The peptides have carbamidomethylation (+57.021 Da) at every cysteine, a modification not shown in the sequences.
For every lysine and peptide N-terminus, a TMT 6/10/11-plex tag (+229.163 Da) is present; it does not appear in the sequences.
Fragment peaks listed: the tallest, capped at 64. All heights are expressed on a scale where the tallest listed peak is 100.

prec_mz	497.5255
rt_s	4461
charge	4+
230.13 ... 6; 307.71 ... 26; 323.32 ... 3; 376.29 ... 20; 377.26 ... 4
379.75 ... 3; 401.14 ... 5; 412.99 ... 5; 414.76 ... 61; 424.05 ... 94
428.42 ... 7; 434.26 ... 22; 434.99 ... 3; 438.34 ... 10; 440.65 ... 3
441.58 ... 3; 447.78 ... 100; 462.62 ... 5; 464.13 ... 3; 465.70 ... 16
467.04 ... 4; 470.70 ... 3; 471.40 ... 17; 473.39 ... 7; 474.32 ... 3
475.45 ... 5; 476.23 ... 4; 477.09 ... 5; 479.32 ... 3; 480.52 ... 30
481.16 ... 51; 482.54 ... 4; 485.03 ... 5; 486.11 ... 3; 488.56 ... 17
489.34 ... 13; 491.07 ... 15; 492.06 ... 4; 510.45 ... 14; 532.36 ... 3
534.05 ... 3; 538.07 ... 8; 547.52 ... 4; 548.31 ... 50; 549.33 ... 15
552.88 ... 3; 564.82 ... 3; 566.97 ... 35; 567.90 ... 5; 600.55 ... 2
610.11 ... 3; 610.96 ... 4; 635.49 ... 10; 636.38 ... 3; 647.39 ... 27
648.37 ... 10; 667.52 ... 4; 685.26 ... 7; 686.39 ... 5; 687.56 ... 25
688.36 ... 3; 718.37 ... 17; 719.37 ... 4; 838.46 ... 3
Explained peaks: 447.78 -> b10+++, 424.05 -> b9+++, 548.31 -> y3, 566.97 -> b8++, 647.39 -> y4, 307.71 -> b3++, 687.56 -> y11++, 376.29 -> y1, 718.37 -> y5, 471.40 -> a2, 549.33 -> y3 iso1, 510.45 -> b7++, 648.37 -> y4 iso1, 635.49 -> b9++, 538.07 -> b13+++, 719.37 -> y5 iso1, 377.26 -> y1 iso1, 564.82 -> y8++, 838.46 -> y6-NH3
Call: RLDSSACLHAVGDK (confidence 99%)
Calculated mass: 1986.0722 Da | Intensity explained: 56% | Backbone bonds with an ion: 8 of 13 | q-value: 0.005

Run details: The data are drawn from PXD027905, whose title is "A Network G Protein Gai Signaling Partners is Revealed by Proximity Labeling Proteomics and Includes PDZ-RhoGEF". Sample source (organism): Homo sapiens. The protein sample was treated with trypsin for digestion. Which instrument and fragmentation? Orbitrap Fusion and CID. The fragment scans are low resolution (about ±0.5 m/z).